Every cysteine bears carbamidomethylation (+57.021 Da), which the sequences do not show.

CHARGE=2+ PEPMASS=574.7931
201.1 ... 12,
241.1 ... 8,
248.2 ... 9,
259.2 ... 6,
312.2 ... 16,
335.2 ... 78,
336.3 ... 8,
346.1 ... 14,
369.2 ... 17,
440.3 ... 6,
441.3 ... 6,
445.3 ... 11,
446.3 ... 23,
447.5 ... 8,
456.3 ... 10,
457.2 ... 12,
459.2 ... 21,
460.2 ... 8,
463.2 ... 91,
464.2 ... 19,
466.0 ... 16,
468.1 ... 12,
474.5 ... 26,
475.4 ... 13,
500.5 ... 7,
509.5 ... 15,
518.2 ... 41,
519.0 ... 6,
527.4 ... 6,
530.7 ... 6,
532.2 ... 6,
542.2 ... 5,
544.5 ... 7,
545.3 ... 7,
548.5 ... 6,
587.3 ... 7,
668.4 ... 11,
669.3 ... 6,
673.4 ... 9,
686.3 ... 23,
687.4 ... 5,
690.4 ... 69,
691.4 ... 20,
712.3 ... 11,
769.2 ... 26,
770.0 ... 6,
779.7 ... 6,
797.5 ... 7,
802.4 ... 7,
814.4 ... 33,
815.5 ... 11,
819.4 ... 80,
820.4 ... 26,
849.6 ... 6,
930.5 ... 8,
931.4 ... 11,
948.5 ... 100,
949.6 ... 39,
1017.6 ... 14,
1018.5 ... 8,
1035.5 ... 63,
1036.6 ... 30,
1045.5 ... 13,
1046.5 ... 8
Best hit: ISEEQVQSTK
Assignment confidence: almost certain, 99%
PTMs: none; Chemical formula: C47H81N13O20; Monoisotopic mass: 1147.5721 Da; Backbone bonds with an ion: 8 of 9; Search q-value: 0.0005
Assigned peaks: 201.1 b2; 248.2 y2; 312.2 b3-H2O; 335.2 y3; 441.3 b4-H2O; 445.3 y4-H2O; 446.3 y4-NH3; 447.5 y4-NH3 isotope; 459.2 b4; 460.2 b4 isotope; 463.2 y4; 464.2 y4 isotope; 518.2 y9++; 587.3 b5; 668.4 b6-H2O; 686.3 b6; 687.4 b6 isotope; 690.4 y6; 691.4 y6 isotope; 797.5 b7-NH3; 802.4 y7-NH3; 814.4 b7; 815.5 b7 isotope; 819.4 y7; 820.4 y7 isotope; 931.4 y8-NH3; 948.5 y8; 949.6 y8 isotope; 1035.5 y9; 1036.6 y9 isotope

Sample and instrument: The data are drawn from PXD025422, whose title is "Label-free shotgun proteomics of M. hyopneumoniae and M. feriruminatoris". The study covers Mesomycoplasma hyopneumoniae 232 and Mycoplasma feriruminatoris. Recorded for this sample: strain: 232; material: cells; medium: Hayflick medium without glucose with 0.5% sodium pyruvate; time: 48 h growth. The proteins underwent trypsin digestion. Instrument and fragmentation method: LTQ Orbitrap Velos, CID. The fragment scans are low resolution (about ±0.5 m/z).